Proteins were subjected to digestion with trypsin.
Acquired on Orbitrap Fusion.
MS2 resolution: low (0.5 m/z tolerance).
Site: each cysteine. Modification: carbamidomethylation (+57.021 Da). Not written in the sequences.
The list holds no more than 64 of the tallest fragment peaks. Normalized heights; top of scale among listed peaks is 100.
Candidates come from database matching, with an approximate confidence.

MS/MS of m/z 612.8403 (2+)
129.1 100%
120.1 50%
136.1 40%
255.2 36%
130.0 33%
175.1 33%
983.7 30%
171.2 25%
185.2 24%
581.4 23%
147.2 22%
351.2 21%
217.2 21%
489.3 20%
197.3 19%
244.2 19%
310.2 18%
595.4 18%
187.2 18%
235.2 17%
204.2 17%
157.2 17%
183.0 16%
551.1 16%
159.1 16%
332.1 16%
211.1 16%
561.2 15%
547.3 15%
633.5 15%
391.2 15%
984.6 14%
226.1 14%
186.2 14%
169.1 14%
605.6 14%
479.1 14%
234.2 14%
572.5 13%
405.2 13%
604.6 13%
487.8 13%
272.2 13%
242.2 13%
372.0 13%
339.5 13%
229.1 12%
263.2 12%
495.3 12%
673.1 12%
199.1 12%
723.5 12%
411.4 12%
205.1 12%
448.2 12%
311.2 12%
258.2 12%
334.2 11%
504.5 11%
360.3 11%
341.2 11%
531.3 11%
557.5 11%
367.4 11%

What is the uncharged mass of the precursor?
1223.666 Da, obtained as 2 × (m/z − 1.00728).

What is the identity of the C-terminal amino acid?
It is lysine (K).

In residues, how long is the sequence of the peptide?
Residue count: 11.

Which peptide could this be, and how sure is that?
KIGGLNYFANK
Probability: 0.99

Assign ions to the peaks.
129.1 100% [y1-H2O]
120.1 50% [imm(F)]
136.1 40% [imm(Y)]
255.2 36% [unknown]
130.0 33% [unknown]
175.1 33% [unknown]
983.7 30% [y9]
171.2 25% [unknown]
185.2 24% [unknown]
581.4 23% [unknown]
147.2 22% [y1]
351.2 21% [unknown]
217.2 21% [unknown]
489.3 20% [unknown]
197.3 19% [unknown]
244.2 19% [unknown]
310.2 18% [unknown]
595.4 18% [unknown]
187.2 18% [unknown]
235.2 17% [unknown]
204.2 17% [unknown]
157.2 17% [unknown]
183.0 16% [unknown]
551.1 16% [unknown]
159.1 16% [unknown]
332.1 16% [y3]
211.1 16% [unknown]
561.2 15% [unknown]
547.3 15% [unknown]
633.5 15% [unknown]
391.2 15% [unknown]
984.6 14% [y9 isotope]
226.1 14% [unknown]
186.2 14% [unknown]
169.1 14% [unknown]
605.6 14% [unknown]
479.1 14% [y4]
234.2 14% [unknown]
572.5 13% [unknown]
405.2 13% [unknown]
604.6 13% [unknown]
487.8 13% [unknown]
272.2 13% [unknown]
242.2 13% [b2]
372.0 13% [unknown]
339.5 13% [unknown]
229.1 12% [unknown]
263.2 12% [unknown]
495.3 12% [unknown]
673.1 12% [unknown]
199.1 12% [unknown]
723.5 12% [unknown]
411.4 12% [unknown]
205.1 12% [unknown]
448.2 12% [unknown]
311.2 12% [unknown]
258.2 12% [unknown]
334.2 11% [unknown]
504.5 11% [unknown]
360.3 11% [unknown]
341.2 11% [unknown]
531.3 11% [unknown]
557.5 11% [unknown]
367.4 11% [unknown]

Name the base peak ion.
m/z 129.1 is labelled y1-H2O, which refers to the last residue (K), charge 1+ after loss of water.

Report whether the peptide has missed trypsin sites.
The enzyme failed to cut after K1, giving a count of 1.